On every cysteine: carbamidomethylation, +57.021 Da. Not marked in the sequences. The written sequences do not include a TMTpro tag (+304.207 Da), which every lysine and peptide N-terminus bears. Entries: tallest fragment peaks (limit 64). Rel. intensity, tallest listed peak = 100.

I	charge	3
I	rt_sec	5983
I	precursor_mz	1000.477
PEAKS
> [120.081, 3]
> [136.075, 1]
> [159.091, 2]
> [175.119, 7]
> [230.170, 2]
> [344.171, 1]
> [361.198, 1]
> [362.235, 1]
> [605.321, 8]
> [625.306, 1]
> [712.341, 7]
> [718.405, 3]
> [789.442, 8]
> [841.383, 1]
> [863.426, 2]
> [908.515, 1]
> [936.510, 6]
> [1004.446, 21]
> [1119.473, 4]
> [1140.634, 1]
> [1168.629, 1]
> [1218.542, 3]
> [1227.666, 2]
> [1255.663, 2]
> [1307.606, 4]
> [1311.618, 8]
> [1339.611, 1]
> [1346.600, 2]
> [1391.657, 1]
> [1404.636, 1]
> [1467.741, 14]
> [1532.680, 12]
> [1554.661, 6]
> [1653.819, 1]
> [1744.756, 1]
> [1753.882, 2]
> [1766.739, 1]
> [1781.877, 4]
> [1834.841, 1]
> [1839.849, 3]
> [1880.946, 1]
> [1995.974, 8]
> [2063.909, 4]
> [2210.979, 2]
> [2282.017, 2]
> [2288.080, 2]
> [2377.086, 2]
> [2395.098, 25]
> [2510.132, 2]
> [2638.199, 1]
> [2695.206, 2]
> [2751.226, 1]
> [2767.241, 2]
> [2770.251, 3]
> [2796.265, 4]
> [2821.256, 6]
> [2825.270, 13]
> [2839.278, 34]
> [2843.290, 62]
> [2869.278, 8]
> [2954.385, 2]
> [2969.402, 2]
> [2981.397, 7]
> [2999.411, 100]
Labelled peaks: none made
Proposed peptides: unknown

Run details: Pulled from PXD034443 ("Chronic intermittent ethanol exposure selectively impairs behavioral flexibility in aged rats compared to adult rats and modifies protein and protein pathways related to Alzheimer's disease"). Taxon: Rattus norvegicus. Conditions of this sample: material: hippocampus; time: young adult (8 weeks old at start); tmt mix: ethanol gavage and water gavage rats; fraction: 24. Enzyme used for proteolysis: trypsin. Instrument of acquisition: Q Exactive HF.